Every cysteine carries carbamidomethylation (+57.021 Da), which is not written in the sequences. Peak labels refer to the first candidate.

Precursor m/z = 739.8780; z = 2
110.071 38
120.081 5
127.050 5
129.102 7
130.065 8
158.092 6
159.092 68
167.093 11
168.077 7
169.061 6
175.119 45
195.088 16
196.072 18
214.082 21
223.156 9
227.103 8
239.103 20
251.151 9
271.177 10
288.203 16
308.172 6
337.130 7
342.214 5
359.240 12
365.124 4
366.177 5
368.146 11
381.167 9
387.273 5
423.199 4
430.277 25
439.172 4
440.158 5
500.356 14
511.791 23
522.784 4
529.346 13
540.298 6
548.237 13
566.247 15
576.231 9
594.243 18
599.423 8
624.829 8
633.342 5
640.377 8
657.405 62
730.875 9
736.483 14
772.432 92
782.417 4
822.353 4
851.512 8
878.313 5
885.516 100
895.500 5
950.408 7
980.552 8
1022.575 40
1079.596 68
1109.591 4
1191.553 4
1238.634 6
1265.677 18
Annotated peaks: 885.52 y8, 772.43 y7, 1079.60 y10, 159.09 imm(W), 657.41 y6, 175.12 y1, 1022.58 y9, 110.07 imm(H), 430.28 y4, 511.79 y9 2+, 214.08 b2, 594.24 b5, 196.07 b2-H2O, 1265.68 y11, 195.09 int GH, 288.20 y2, 566.25 a5, 529.35 y5, 359.24 y3, 167.09 int GH-CO, 271.18 y2-NH3, 381.17 int WGH, 576.23 b5-H2O, 251.15 int HL, 730.88 precursor-H2O 2+, 223.16 int HL-CO, 640.38 y6-NH3, 624.83 y11-NH3 2+, 950.41 b8, 158.09 y1-NH3, 308.17 int GHL, 540.30 y10 2+, 633.34 y11 2+, 342.21 y3-NH3, 366.18 int HLD, 440.16 b4-NH3, 1191.55 b11, 439.17 b4-H2O, 423.20 int GHLD, 822.35 b7
Peptide: [Acetyl]-GNWGHLDQVAALR
How sure: 99%
Formula: C65H99N21O19
Calculated monoisotopic mass: 1477.7426 Da
Bond coverage: 11 of 12
Protein match: Liver carboxylesterase 1 (CES1, P23141)
Organism: Homo sapiens
Order not fixed by the main ion series: G1-N2

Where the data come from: This sample is of Homo sapiens origin. Sample details: clinical group: histologically normal; time: adult; material: liver; extract: SDS-PAGE gel protein fractionation; method: gel fractionation, LTQ Orbitrap Elite; fraction: 10. The peptides come from proteins digested with trypsin. Fragmentation = HCD.